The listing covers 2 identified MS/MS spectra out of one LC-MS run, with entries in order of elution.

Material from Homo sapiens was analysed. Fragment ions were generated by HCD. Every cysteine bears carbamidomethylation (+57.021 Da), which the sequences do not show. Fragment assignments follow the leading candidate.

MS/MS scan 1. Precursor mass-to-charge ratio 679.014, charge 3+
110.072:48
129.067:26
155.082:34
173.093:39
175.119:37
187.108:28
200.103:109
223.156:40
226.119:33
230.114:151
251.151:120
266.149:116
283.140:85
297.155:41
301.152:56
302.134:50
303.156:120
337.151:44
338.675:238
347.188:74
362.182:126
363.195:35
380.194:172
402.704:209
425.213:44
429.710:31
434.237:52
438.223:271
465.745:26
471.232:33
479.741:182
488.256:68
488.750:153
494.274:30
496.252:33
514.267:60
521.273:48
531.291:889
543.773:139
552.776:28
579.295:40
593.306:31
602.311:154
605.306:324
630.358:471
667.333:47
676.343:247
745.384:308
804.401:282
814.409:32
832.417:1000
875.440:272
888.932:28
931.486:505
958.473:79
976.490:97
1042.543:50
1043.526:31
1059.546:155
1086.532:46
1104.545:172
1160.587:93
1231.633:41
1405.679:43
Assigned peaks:
ion	m/z
y1	175.119
y3	363.195
y4	434.237
y5	531.291
y5++	266.149
y6	630.358
y7	745.384
y8	832.417
y9	931.486
y10	1059.546
y11	1160.587
y12	1231.633
b2	251.151
b3	380.194
b5	605.306
b5++	303.156
b6	676.343
b6++	338.675
b7	804.401
b7++	402.704
b8	875.440
b8++	438.223
b9	976.490
b9++	488.750
b10	1104.545
b10++	552.776
b11++	602.311
b13	1405.679
y5-NH3	514.267
y8-H2O	814.409
y10-H2O++	521.273
b3-H2O	362.182
b8-NH3++	429.710
b9-H2O	958.473
b9-H2O++	479.741
b10-H2O	1086.532
b10-H2O++	543.773
b11-H2O++	593.306
a2	223.156
int. AT-H2O	155.082
int. AT	173.093
int. VS	187.108
int. QA	200.103
int. PQ	226.119
int. TQ	230.114
int. QAT-H2O	283.140
int. PQA	297.155
int. QAT	301.152
int. VSD	302.134
int. PQAQ	425.213
int. PQAQA	496.252
imm H	110.072
Top hit: HLEPQAQATQVSDVPATSR
Match confidence: near certain, 99%
Protein's organism: Homo sapiens | Precursor neutral mass: 2034.020 Da | Order not fixed by the main ion series: H1-L2, P4-Q5, T17-S18

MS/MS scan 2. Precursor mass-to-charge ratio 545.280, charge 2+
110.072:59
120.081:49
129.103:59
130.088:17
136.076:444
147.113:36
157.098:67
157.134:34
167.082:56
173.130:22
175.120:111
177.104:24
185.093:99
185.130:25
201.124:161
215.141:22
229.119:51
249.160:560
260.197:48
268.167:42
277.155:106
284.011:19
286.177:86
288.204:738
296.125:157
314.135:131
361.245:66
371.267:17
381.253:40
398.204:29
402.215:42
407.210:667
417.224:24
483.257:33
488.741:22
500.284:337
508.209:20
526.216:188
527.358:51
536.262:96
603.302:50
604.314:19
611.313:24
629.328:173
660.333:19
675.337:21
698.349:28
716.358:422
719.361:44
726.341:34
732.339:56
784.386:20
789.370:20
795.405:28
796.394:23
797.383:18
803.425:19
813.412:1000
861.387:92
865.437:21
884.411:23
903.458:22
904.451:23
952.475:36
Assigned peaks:
ion	m/z
y1	175.120
y2	288.204
y4	500.284
y5	629.328
y6	716.358
y7	813.412
y7++	407.210
y8++	488.741
b2	277.155
y4-NH3	483.257
y5-H2O	611.313
y6-H2O	698.349
y7-H2O	795.405
y7-H2O++	398.204
a2	249.160
int. PS-CO	157.098
int. PS-H2O	167.082
int. PS	185.093
int. DL-CO	201.124
int. DL	229.119
int. PSE-H2O	296.125
int. PSE	314.135
int. PSEPD	526.216
imm Y	136.076
Top hit: LYPSEPDLR
Match confidence: very likely, 90%
Protein's organism: Homo sapiens | Precursor neutral mass: 1088.545 Da | Order not fixed by the main ion series: P6-D7